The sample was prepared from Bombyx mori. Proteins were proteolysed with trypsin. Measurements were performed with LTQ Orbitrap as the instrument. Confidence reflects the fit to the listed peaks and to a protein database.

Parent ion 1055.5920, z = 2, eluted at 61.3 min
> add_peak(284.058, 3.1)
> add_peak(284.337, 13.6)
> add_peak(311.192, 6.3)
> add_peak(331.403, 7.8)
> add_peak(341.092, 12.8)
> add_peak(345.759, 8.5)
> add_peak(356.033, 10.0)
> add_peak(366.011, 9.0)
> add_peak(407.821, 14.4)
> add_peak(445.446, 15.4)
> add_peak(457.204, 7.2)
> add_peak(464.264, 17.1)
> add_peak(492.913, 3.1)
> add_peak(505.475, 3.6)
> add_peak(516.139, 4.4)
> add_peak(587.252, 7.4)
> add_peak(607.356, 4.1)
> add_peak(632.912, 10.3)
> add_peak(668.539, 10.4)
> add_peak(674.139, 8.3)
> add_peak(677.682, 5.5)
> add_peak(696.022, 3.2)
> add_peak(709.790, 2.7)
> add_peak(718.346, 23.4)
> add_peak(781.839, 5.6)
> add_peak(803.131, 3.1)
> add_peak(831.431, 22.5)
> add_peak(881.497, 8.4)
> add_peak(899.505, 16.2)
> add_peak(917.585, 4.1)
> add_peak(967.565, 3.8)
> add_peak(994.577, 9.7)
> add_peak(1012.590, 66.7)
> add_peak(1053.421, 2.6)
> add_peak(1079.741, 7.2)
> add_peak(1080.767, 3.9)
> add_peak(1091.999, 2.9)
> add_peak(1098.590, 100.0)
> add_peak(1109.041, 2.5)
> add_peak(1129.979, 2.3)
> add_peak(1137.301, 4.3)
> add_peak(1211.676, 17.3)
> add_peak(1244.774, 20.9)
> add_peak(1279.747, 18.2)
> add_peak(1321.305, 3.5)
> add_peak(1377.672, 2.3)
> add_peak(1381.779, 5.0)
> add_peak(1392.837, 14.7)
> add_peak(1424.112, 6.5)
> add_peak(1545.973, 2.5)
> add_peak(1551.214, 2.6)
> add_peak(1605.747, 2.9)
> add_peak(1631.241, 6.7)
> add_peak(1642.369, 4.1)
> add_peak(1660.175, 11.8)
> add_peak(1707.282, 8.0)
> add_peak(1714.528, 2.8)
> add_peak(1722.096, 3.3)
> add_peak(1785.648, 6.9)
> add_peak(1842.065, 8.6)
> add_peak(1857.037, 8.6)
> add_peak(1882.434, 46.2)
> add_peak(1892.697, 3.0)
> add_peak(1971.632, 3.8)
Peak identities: none made
Assignment: unknown